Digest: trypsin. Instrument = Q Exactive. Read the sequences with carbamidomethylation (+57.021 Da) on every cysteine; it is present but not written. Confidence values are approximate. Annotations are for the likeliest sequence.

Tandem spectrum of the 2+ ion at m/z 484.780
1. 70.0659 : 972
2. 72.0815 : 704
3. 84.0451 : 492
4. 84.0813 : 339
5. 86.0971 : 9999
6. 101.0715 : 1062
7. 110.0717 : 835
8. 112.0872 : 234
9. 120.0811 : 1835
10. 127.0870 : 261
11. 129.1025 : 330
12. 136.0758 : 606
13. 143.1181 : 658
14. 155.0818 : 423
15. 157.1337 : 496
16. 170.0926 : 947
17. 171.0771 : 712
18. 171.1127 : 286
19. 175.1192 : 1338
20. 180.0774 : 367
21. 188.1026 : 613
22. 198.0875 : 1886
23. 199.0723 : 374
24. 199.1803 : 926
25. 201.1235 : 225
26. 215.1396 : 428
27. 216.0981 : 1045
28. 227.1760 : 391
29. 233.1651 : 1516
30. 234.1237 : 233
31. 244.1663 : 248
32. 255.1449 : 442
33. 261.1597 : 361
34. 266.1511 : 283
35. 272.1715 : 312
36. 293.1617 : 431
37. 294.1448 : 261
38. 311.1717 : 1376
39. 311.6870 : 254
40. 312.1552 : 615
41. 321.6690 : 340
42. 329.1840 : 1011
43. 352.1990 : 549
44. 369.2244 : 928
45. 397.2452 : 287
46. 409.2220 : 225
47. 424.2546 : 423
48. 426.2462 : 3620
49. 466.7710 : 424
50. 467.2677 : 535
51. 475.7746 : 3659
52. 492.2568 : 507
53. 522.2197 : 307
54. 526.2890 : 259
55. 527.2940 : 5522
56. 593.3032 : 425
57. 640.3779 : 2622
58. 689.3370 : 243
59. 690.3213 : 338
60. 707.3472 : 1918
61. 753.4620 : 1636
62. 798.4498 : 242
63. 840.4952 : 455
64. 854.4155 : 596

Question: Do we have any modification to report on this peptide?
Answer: No reportable modification.

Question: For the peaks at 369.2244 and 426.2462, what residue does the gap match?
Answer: A difference of 57.0218 is observed; it matches glycine (G), residue mass 57.0215.

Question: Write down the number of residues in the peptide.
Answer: It has 9 residues.

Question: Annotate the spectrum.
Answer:
- y1 +R, 175.1192
- y2 +P, 272.1715
- y3 +P, 369.2244
- y4 +G, 426.2462
- y5 +T, 527.2940
- y6 +L, 640.3779
- y7 +L, 753.4620
- y8 +S, 840.4952
- b2 +QS, 216.0981
- b3 +L, 329.1840
- y2-17, 255.1449
- y3-17, 352.1990
- y4-17, 409.2220
- y6-18^2+, 311.6870
- b2-18, 198.0875
- b2-17, 199.0723
- b3-18, 311.1717
- b3-17, 312.1552
- b4-18, 424.2546
- b5-17, 526.2890
- a1, 101.0715
- a2, 188.1026
- precursor-18^2+, 475.7746
- internal GP-28, 127.0870
- internal GP, 155.0818
- internal LL-28, 199.1803
- internal SL, 201.1235
- internal LT, 215.1396
- internal LL, 227.1760
- imm(P), 70.0659
- imm(Q-17), 84.0451
- imm(L/I), 86.0971
- imm(R-17), 112.0872

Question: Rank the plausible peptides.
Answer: QSLLTGPPR - secure
Probably co-isolated: IFNTYGPR, 2+, precursor 484.25. Ions: b2 261.1597, y4 492.2568, y5 593.3032, y6 707.3472, y7 854.4155